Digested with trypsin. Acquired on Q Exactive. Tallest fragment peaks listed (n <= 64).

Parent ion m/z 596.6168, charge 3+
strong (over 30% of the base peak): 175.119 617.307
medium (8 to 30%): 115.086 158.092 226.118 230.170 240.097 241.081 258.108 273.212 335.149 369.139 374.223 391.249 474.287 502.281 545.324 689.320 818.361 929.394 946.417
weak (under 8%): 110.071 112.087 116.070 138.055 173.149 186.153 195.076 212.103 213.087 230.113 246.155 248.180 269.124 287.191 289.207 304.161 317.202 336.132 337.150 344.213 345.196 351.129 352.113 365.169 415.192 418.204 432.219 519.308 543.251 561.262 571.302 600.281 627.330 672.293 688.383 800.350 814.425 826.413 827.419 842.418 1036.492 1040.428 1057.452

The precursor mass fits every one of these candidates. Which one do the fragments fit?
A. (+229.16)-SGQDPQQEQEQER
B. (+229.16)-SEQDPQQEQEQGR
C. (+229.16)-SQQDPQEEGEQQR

A fits best. Matched b and y ions stand at 12 for A, 4 for B and 4 for C.

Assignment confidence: 0.99
Ions assigned: y1 = 175.119 | y2 = 304.161 | y3 = 432.219 | y4 = 561.262 | y5 = 689.320 | y6 = 818.361 | y7 = 946.417 | b1 = 317.202 | b2 = 374.223 | b3 = 502.281 | b4 = 617.307 | b6 = 842.418 | y1-NH3 = 158.092 | y3-NH3 = 415.192 | y4-H2O = 543.251 | y5-NH3 = 672.293 | y6-H2O = 800.350 | y7-NH3 = 929.394 | y8-NH3 = 1057.452 | b4-NH3 = 600.281 | a1 = 289.207 | a3 = 474.287 | a6 = 814.425 | int. DP = 213.087 | int. PQ = 226.118 | int. QE-CO = 230.113 | int. QE-H2O = 240.097 | int. QE = 258.108 | Imm-R-NH3 = 112.087 | whole tag = 230.170